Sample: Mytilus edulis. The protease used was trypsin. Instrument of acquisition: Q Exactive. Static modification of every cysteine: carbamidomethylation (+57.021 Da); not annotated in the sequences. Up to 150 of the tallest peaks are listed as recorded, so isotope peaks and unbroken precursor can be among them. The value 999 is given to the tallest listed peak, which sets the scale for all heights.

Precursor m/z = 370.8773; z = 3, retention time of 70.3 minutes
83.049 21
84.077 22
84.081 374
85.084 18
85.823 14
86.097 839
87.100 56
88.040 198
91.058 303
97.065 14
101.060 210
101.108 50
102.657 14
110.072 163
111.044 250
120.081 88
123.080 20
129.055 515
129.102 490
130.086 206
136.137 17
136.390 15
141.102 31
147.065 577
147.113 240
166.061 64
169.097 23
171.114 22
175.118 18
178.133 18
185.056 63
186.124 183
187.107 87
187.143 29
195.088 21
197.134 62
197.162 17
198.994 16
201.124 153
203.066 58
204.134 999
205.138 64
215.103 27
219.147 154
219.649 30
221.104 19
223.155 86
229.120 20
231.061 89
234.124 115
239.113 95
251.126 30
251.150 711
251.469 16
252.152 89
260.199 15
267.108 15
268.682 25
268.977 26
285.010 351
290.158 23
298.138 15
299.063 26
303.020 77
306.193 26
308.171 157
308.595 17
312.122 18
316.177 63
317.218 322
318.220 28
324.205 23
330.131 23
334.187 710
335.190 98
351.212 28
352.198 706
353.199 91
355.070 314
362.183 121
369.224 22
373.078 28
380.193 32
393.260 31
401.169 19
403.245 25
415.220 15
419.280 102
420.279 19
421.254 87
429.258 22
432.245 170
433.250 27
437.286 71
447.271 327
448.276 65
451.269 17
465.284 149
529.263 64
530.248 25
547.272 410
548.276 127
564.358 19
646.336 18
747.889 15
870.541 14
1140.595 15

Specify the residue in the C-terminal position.
Lysine, symbol K.

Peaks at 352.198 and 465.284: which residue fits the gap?
They sit 113.086 apart, and that matches leucine or isoleucine (L/I) (residue mass 113.084).

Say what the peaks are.
204.134 -> y2; 86.097 -> immonium L/I; 251.150 -> b2; 334.187 -> b3-H2O; 352.198 -> b3; 129.102 -> y1-H2O; 547.272 -> y5; 84.081 -> immonium K-NH3; 447.271 -> b4-H2O; 317.218 -> y3; 147.113 -> y1; 130.086 -> y1-NH3; 88.040 -> immonium D; 186.124 -> y2-H2O; 432.245 -> y4; 110.072 -> immonium H; 201.124 -> int(DI-CO); 465.284 -> b4; 548.276 -> y5 13C; 335.190 -> b3-H2O 13C; 239.113 -> int(HT); 353.199 -> b3 13C; 231.061 -> int(DD); 252.152 -> b2 13C; 187.107 -> y2-NH3; 223.155 -> a2; 437.286 -> a4; 448.276 -> b4-H2O 13C; 529.263 -> y5-H2O; 205.138 -> y2 13C; 203.066 -> int(DD-CO); 87.100 -> immonium L/I 13C; 101.108 -> immonium K; 318.220 -> y3 13C; 215.103 -> int(VD); 433.250 -> y4 13C; 530.248 -> y5-NH3; 330.131 -> int(VDD); 324.205 -> a3; 171.114 -> int(IG); 229.120 -> int(DI); 221.104 -> int(HT-H2O); 401.169 -> int(DDIG); 85.084 -> immonium K-NH3 13C; 646.336 -> y6; 451.269 -> int(HTIV); 415.220 -> y4-NH3

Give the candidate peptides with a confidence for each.
LHTIVDDIGK
Reliability: 0.99

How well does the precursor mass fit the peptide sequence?
theoretical_mz=370.8766; error=+1.8 ppm.

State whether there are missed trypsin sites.
Count: 0.

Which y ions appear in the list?
y1, y2, y3, y4, y5 and y6.